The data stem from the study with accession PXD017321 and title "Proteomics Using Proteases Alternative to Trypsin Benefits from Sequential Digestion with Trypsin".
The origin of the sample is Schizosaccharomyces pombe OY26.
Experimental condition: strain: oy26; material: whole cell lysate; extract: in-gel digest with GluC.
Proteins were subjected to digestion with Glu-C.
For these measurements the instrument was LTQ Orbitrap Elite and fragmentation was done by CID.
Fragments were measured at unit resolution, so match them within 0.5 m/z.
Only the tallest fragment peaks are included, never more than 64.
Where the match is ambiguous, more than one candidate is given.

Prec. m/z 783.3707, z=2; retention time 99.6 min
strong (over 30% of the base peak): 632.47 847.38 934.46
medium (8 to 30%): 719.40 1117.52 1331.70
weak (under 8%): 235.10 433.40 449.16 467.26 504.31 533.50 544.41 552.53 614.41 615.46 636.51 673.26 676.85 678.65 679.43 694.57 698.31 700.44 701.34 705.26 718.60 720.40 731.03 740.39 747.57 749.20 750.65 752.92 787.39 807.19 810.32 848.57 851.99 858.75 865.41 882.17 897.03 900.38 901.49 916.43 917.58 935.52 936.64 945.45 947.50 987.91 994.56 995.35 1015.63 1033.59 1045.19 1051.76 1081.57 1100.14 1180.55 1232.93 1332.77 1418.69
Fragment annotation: 235.10 y2, 449.16 y4, 847.38 y8, 934.46 y9, 1033.59 y10, 1180.55 y11, 632.47 b6, 719.40 b7, 1117.52 b11, 1331.70 b13, 1418.69 b14, 916.43 y9-H2O, 1015.63 y10-H2O, 614.41 b6-H2O, 615.46 b6-NH3, 900.38 b9-NH3, 720.40 b7 isotope, 848.57 y8 isotope, 935.52 y9 isotope, 1332.77 b13 isotope
Possible sequences: {"AQADFVSPTSIDVSE": "99%"}
Elemental formula: C67H104N16O27 | Theoretical neutral mass: 1564.7257 Da | Precursor error: +0.7 ppm | Intensity explained: 68% | Source protein: Serine palmitoyltransferase 2 (lcb2, Q09925) | Taxon: Schizosaccharomyces pombe | Neutral mass: 1564.727 Da | Order not fixed by the main ion series: A1-D4, P8-I11, D12-V13